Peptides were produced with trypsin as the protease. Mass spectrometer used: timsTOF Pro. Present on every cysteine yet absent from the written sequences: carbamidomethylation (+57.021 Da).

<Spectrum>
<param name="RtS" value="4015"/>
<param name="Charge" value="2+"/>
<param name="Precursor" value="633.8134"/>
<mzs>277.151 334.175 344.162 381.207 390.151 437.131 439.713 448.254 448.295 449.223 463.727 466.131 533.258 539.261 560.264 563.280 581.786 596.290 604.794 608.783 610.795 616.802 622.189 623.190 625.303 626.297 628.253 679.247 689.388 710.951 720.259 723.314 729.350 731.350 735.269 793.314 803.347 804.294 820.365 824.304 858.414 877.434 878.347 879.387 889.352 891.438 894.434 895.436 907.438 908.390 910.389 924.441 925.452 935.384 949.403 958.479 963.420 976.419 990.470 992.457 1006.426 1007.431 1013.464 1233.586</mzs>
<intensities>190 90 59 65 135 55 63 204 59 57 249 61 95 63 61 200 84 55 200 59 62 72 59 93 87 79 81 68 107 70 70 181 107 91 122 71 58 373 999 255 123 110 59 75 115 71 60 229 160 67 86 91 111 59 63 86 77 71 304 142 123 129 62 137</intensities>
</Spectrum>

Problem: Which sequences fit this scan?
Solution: YLGLPCDGPFK 0.99

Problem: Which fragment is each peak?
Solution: 820.365 = y(7) | 990.470 = y(9) | 448.254 = y(4) | 563.280 = y(5) | 277.151 = b(2) | 723.314 = y(6) | 334.175 = b(3) | 625.303 = precursor-NH3^2